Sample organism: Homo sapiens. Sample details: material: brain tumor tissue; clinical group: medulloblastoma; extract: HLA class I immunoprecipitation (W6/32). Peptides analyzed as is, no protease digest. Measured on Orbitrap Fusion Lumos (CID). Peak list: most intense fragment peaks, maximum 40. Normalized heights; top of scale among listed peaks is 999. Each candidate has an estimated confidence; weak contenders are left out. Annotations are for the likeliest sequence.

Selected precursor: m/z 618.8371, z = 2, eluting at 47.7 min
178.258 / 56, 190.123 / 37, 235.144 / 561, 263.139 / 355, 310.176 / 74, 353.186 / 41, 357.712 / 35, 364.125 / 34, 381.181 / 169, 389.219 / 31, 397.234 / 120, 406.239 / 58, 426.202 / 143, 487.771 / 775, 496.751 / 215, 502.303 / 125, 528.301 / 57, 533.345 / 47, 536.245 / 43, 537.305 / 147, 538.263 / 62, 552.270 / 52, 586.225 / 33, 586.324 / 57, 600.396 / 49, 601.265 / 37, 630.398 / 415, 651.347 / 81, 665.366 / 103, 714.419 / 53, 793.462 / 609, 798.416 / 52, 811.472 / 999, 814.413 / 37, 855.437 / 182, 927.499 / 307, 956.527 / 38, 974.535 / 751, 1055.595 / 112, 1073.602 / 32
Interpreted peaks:
y(2) +KY	310.18
y(4) +YL	586.32
y(5) +K	714.42
y(5)^2+	357.71
y(6) +P	811.47
y(6)^2+	406.24
y(7) +Y	974.54
y(7)^2+	487.77
y(8) +V	1073.60
y(8)^2+	537.31
b(2) +YV	263.14
b(3) +Y	426.20
b(5) +PK	651.35
b(6) +Y	814.41
b(7) +L	927.50
b(8) +K	1055.60
b(8)^2+	528.30
a(2)	235.14
internal YPK	389.22
internal PKYL	502.30
internal KYLK	533.35
internal PKYLK	630.40
Peptide matches:
1) YVYPKYLKY (very strong)
Modifications: none
Chemical formula: C64H89N11O14
Precursor error: +0.5 ppm
Intensity explained: 73%
Bond coverage: 8 of 8
Protein: Dedicator of cytokinesis protein 9 (DOCK9, Q9BZ29)
Position in protein: 644-652
Protein's organism: Homo sapiens
Neutral mass: 1235.660 Da
Order not shown by the fragments: none